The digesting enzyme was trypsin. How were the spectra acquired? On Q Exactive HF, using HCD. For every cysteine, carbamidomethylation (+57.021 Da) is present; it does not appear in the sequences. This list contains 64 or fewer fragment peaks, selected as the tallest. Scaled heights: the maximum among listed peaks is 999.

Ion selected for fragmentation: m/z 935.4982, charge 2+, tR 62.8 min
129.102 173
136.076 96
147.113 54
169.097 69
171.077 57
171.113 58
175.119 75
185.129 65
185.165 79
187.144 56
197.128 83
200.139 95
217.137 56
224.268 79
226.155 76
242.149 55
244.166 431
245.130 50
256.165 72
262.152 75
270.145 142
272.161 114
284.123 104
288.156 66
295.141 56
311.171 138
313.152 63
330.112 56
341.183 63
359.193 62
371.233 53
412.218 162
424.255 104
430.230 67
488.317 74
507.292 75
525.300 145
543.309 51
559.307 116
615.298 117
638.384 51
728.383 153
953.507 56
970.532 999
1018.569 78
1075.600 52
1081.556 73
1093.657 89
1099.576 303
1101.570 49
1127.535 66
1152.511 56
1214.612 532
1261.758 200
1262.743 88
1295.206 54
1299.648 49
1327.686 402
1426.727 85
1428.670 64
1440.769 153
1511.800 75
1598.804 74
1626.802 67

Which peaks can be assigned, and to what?
ion	m/z
y1 +R	175.119
y2 +S	262.152
y4 +LL	488.317
y10	970.532
y11 +E	1099.576
y12 +D	1214.612
y13 +L	1327.686
y14 +L	1440.769
y15 +A	1511.800
b3 +TSV	288.156
b4 +A	359.193
b5 +A	430.230
b6 +L	543.309
y10-NH3	953.507
y11-H2O	1081.556
b2-H2O	171.077
b3-H2O	270.145
b4-H2O	341.183
b5-H2O	412.218
b6-H2O	525.300
b7-H2O	638.384
VA internal	171.113
AL internal	185.129
VAA internal	242.149
AAL internal	256.165
EPG internal	284.123

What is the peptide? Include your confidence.
- TSVAALLDEPGGAAELLSR	99%

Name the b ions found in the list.
b3, b4, b5 and b6.

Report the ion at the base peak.
m/z 970.532: y10, the last 10 residues (PGGAAELLSR), charge 1+.